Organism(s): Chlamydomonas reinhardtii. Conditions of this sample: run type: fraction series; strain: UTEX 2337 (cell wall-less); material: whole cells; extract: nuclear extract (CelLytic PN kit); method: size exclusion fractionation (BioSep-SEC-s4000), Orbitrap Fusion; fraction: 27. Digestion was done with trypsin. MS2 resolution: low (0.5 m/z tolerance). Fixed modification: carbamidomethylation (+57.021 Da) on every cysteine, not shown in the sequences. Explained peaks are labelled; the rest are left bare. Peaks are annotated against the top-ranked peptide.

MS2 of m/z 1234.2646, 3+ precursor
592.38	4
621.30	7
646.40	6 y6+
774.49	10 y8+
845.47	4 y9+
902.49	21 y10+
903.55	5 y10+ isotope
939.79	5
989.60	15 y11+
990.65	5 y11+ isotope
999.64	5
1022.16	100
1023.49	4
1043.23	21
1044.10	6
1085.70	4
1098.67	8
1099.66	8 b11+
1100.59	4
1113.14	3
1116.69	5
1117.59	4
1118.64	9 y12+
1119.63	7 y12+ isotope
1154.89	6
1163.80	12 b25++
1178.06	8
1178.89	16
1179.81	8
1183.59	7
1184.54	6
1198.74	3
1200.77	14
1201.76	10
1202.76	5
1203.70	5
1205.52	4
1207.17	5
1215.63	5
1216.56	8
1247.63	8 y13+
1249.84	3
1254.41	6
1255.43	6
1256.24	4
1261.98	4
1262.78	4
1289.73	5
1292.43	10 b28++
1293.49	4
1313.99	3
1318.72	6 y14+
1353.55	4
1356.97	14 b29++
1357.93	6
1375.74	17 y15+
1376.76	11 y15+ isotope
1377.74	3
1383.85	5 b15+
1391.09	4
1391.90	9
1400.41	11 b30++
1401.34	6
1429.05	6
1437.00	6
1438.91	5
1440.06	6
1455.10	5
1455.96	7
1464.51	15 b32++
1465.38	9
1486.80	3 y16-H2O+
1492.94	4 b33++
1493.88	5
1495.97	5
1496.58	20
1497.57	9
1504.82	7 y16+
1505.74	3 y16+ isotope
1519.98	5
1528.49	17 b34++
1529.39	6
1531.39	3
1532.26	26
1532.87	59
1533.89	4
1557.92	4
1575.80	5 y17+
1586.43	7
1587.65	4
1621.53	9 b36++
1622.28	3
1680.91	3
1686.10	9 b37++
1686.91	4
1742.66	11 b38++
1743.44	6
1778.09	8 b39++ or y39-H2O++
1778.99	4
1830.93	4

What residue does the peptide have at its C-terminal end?
Lysine [K].

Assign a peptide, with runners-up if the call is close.
KLTIAQQSASAAAAAAAEAAEAEAEGAEESGAGAGEEIAK
Match probability: 0.99

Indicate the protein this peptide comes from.
Eukaryotic translation initiation factor 3 subunit C (CHLRE_04g217550v5, A0A2K3DTD5), residues 440 to 479.

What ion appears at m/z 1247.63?
It is y13+ at m/z 1247.63: the last 13 residues (EESGAGAGEEIAK), charge 1+.

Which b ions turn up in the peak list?
b11, b15, b25, b28, b29, b30, b32, b33, b34, b36, b37 and b38.